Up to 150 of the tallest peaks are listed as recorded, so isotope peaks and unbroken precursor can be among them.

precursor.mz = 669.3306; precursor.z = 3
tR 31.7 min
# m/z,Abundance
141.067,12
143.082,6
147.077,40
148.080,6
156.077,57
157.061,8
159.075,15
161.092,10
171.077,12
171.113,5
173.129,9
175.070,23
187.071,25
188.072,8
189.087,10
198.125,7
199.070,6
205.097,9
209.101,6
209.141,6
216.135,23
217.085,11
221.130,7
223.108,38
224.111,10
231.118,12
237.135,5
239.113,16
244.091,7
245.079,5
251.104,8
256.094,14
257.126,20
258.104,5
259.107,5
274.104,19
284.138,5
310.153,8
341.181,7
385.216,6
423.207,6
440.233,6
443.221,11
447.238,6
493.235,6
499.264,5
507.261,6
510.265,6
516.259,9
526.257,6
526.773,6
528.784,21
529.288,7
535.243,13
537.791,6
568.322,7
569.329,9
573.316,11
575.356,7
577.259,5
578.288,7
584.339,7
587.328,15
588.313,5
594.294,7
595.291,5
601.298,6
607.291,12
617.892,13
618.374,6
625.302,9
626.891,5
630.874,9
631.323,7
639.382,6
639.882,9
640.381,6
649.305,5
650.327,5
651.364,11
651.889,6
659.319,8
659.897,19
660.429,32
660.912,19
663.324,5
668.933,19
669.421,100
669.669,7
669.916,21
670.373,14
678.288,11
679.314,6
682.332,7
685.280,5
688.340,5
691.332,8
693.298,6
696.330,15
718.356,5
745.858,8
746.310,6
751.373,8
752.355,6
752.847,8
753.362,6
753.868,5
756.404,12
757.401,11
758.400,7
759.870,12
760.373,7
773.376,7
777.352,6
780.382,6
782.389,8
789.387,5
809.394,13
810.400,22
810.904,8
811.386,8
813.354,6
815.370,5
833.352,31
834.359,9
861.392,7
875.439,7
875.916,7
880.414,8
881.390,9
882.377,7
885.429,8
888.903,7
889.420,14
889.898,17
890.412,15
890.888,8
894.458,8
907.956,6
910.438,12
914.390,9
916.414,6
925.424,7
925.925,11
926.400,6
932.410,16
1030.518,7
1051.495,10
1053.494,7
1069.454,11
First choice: GESITHALKHVSDDMKTH (99%)
PTMs: none; Chemical formula: C84H136N26O29S; Error: +0.6 ppm; From protein: Adenylyl cyclase-associated protein 1 (CAP1, Q01518); Residues: 264-281; Species: Homo sapiens; Neutral mass: 2004.970 Da
What each peak is:
y1: 156.077
a2: 159.075
b2: 187.071
y2-H2O: 239.113
b3-H2O: 256.094
y2: 257.126
b3: 274.104
internal THA: 310.153
y3: 385.216
y4: 516.259
b10-H2O(2+): 528.784
b10-H2O(2+) M+1: 529.288
y9(2+): 535.243
b10(2+): 537.791
b11(2+): 587.328
b6-H2O: 607.291
b6: 625.302
y17(3+): 650.327
parent-H2O(3+): 663.324
y12-H2O(2+): 682.332
b13(2+): 688.340
b7: 696.330
b14(2+): 745.858
y6: 746.310
y13-NH3(2+): 751.373
y13(2+): 759.870
y13(2+) M+1: 760.373
y14(2+): 810.400
y14(2+) M+1: 810.904
b15(2+): 811.386
y7: 833.352
y7 M+1: 834.359
b16(2+): 875.439
y8-H2O: 914.390
y8: 932.410
y9: 1069.454

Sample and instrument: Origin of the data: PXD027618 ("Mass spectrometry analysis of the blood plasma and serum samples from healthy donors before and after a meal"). Organism: Homo sapiens. Serum mixed with guanidine hydrochloride; peptides separated from proteins by 10 kDa ultrafiltration; desalted on C18 SPE; nano-LC-MS/MS on Q Exactive HF, label-free. Conditions of this sample: material: blood serum; clinical group: healthy; extract: endogenous peptides (below 10 kDa ultrafiltrate, C18 desalted). The samples were not digested with a protease. Spectra were acquired on Q Exactive HF.